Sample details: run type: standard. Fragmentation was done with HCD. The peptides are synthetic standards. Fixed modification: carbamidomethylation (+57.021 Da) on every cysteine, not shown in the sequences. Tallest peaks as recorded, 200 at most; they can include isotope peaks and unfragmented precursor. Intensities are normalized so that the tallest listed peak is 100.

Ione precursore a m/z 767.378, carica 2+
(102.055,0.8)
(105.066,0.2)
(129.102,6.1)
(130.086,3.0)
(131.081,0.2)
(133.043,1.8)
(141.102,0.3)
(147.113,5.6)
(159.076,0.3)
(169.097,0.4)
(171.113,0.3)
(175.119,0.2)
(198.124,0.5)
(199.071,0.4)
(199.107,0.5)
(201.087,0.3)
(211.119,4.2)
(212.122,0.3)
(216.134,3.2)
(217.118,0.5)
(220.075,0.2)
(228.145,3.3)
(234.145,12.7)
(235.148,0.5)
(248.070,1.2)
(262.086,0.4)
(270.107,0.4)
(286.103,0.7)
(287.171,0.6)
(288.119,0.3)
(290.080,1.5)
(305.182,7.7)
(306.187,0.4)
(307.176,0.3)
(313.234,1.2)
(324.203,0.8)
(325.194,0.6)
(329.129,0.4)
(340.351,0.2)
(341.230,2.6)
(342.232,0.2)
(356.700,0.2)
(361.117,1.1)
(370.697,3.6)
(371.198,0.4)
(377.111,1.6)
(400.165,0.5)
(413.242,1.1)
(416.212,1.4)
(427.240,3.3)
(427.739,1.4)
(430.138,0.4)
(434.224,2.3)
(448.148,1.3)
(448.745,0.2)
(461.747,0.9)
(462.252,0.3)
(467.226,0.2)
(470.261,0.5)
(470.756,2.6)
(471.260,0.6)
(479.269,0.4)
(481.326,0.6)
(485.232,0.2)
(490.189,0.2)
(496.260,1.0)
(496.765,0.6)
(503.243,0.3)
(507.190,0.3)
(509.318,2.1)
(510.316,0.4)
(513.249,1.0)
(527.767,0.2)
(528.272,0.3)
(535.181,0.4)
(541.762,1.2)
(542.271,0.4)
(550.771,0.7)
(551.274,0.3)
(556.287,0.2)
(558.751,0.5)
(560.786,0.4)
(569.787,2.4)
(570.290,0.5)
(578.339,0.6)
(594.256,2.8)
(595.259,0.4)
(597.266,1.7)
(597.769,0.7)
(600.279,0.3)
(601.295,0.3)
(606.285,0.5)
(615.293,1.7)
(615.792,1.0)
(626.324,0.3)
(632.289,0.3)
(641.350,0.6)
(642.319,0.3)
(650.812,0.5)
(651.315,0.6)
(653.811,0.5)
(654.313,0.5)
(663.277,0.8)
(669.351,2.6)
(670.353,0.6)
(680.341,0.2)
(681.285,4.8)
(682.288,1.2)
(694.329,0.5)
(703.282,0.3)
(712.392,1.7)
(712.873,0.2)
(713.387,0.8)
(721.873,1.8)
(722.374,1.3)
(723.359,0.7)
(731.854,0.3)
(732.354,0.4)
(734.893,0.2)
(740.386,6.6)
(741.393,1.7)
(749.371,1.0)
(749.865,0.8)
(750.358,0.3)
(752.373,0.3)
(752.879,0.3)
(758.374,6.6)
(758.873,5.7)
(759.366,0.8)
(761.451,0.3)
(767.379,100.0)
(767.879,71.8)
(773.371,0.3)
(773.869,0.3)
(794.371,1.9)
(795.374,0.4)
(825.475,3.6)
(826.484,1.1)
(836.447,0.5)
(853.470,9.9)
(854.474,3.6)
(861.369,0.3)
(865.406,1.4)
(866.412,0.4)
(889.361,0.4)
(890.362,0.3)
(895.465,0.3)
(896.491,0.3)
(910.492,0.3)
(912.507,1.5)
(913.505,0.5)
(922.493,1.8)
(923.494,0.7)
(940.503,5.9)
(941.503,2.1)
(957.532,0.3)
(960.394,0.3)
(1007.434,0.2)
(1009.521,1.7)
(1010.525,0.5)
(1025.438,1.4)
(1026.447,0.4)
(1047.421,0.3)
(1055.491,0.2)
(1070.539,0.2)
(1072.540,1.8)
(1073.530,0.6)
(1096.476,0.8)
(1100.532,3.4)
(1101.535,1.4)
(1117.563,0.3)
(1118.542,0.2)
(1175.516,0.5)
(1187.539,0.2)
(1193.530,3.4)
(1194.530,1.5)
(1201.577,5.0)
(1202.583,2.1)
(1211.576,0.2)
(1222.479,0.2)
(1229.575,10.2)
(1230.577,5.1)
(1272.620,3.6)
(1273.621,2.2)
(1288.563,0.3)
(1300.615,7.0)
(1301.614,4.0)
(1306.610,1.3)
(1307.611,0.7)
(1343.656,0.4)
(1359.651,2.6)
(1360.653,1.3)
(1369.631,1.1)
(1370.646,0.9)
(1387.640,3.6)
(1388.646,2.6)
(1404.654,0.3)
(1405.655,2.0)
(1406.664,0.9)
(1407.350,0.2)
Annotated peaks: 102.055 Imm-E, 129.102 y1-H2O+, 130.086 y1-NH3+, 131.081 int AS-CO, 133.043 Imm-C(cam), 141.102 int PA-CO, 147.113 y1+, 159.076 int AS, 169.097 int PA, 201.087 int EA, 211.119 b2-NH3+, 212.122 b2-NH3+ isotope, 216.134 y2-H2O+, 217.118 y2-NH3+, 220.075 int SC-CO, 228.145 b2+, 234.145 y2+, 235.148 y2+ isotope, 248.070 int SC, 262.086 int CE-CO, 270.107 int EAS-H2O, 287.171 y3-H2O+, 288.119 int EAS, 290.080 int CE, 305.182 y3+, 306.187 y3+ isotope, 313.234 a3+, 324.203 b3-NH3+, 329.129 int PAC, 341.230 b3+, 342.232 b3+ isotope, 361.117 int CEA, 370.697 b7++, 371.198 b7++ isotope, 377.111 int SCE, 400.165 int PACA, 416.212 y4-H2O+, 427.240 b8++, 427.739 b8++ isotope, 434.224 y4+, 448.148 int SCEA, 461.747 b9-H2O++, 462.252 b9-H2O++ isotope, 470.756 b9++, 471.260 b9++ isotope, 481.326 a5+, 509.318 b5+, 510.316 b5+ isotope, 513.249 int PACAL, 541.762 b10-H2O++, 550.771 b10++, 551.274 b10++ isotope, 594.256 y5+, 595.259 y5+ isotope, 597.266 y11++, 597.769 y11++ isotope, 600.279 int PACALS, 606.285 b11-H2O++, 615.293 b11++, 615.792 b11++ isotope, 641.350 a6+, 650.812 b12++, 651.315 b12++ isotope, 653.811 y12++, 654.313 y12++ isotope, 663.277 y6-H2O+, 669.351 b6+, 670.353 b6+ isotope, 681.285 y6+, 682.288 y6+ isotope, 694.329 b13++, 712.392 a7+, 723.359 b7-NH3+, 731.854 y13++, 732.354 y13++ isotope, 740.386 b7+, 741.393 b7+ isotope, 758.374 parent-H2O++, 758.873 parent-H2O++ isotope, 767.379 parent++, 767.879 parent++ isotope, 794.371 y7+, 795.374 y7+ isotope, 825.475 a8+, 826.484 a8+ isotope, 836.447 b8-NH3+, 853.470 b8+, 854.474 b8+ isotope, 865.406 y8+, 866.412 y8+ isotope, 912.507 a9+, 913.505 a9+ isotope, 922.493 b9-H2O+, 923.494 b9-H2O+ isotope, 940.503 b9+, 941.503 b9+ isotope, 1007.434 y9-H2O+, 1025.438 y9+, 1026.447 y9+ isotope, 1072.540 a10+, 1096.476 y10+, 1100.532 b10+, 1101.535 b10+ isotope, 1175.516 y11-H2O+, 1193.530 y11+, 1194.530 y11+ isotope, 1201.577 a11+, 1202.583 a11+ isotope, 1229.575 b11+, 1230.577 b11+ isotope, 1272.620 a12+, 1273.621 a12+ isotope, 1300.615 b12+, 1301.614 b12+ isotope, 1306.610 y12+, 1307.611 y12+ isotope, 1359.651 a13+, 1360.653 a13+ isotope, 1369.631 b13-H2O+, 1370.646 b13-H2O+ isotope, 1387.640 b13+, 1388.646 b13+ isotope
Rank 1: ARLPACALSCEASK (confident, 99%)
Modified residues: only the fixed ones; Explained intensity: 92%; Backbone bonds with an ion: 13 of 13; Observed mass: 1532.741 Da; Residues whose order the peaks leave open: none